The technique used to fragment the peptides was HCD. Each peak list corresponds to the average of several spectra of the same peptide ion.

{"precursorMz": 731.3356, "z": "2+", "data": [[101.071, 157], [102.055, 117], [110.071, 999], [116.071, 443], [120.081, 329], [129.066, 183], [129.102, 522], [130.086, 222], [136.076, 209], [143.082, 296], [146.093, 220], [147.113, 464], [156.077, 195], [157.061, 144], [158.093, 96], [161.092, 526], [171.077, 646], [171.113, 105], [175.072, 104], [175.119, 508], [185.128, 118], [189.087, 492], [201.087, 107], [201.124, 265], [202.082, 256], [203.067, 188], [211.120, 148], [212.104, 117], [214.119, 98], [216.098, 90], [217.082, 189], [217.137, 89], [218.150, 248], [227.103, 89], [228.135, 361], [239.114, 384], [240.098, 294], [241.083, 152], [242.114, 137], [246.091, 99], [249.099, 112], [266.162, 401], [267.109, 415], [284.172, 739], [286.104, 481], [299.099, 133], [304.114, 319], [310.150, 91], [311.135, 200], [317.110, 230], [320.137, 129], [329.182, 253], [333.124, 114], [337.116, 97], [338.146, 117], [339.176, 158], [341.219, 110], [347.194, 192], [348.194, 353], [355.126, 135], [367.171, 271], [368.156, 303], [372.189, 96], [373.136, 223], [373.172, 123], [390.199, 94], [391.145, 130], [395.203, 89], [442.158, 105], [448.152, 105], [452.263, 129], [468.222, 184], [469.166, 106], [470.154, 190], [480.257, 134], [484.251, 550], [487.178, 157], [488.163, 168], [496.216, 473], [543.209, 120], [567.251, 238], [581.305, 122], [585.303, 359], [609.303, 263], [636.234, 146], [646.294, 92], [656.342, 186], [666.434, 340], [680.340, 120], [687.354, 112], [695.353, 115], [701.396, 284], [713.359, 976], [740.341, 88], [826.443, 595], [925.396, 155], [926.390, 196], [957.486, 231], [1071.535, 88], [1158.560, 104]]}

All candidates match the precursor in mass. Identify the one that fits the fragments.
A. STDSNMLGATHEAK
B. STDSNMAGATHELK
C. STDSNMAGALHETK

Answer: A (STDSNMLGATHEAK). The matched b and y ions number 15 for A, 9 for B and 9 for C.

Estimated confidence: 99%
Peak labels:
immonium E: 102.055
immonium H: 110.071
y1-H2O: 129.102
y1-NH3: 130.086
y1: 147.113
a2: 161.092
b2-H2O: 171.077
b2: 189.087
y2-NH3: 201.124
y2: 218.150
b3-H2O: 286.104
int(DSN-H2O): 299.099
b3: 304.114
int(ATH): 310.150
int(DSN): 317.110
int(HEA-H2O): 320.137
y3-H2O: 329.182
int(SNM): 333.124
int(HEA): 338.146
y3: 347.194
int(GATH): 367.171
int(THE): 368.156
b4-H2O: 373.136
b4: 391.145
int(DSNM): 448.152
y4: 484.251
b5-H2O: 487.178
b5-NH3: 488.163
y5: 585.303
b6: 636.234
y6: 656.342
y7-H2O: 695.353
y7: 713.359
y8: 826.443
y9: 957.486
y10: 1071.535
y11: 1158.560